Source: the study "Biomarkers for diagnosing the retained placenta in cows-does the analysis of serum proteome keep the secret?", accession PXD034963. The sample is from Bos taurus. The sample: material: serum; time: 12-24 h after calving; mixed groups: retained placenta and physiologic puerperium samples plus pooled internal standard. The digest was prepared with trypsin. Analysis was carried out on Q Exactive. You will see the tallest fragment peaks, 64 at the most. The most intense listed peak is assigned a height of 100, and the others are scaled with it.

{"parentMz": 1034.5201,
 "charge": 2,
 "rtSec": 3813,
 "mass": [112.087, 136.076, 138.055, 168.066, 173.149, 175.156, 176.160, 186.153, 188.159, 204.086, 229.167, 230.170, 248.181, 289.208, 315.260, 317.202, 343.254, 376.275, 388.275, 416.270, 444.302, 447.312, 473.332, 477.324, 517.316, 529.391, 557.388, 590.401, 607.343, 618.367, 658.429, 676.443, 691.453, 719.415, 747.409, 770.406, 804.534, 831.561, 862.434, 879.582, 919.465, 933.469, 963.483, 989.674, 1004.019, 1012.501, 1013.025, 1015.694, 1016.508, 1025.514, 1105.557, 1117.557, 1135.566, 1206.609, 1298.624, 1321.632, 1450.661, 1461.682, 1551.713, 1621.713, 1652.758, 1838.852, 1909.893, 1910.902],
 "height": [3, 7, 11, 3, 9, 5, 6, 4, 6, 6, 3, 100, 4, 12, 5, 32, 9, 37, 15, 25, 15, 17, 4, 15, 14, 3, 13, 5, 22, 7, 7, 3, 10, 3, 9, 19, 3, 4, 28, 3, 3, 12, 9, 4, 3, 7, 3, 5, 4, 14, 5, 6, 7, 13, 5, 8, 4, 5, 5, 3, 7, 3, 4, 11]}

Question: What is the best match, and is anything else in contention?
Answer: (tmt)-SVTTEDTATYYC(cam)AK(tmt)
Conf.: 0.99

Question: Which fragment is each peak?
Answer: {"immonium Y": 136.076, "intact tag": 230.170, "a1": 289.208, "b1": 317.202, "y1": 376.275, "a2": 388.275, "b2": 416.270, "y2": 447.312, "b3": 517.316, "y3": 607.343, "b4": 618.367, "a5": 719.415, "b5": 747.409, "y4": 770.406, "b6": 862.434, "y5": 933.469, "b7": 963.483, "b8-H2O": 1016.508, "p-H2O^2": 1025.514, "y7": 1105.557, "b9-H2O": 1117.557, "b9": 1135.566, "y8": 1206.609, "b10": 1298.624, "y9": 1321.632, "y10": 1450.661, "b11": 1461.682, "y11": 1551.713, "b12": 1621.713, "y12": 1652.758}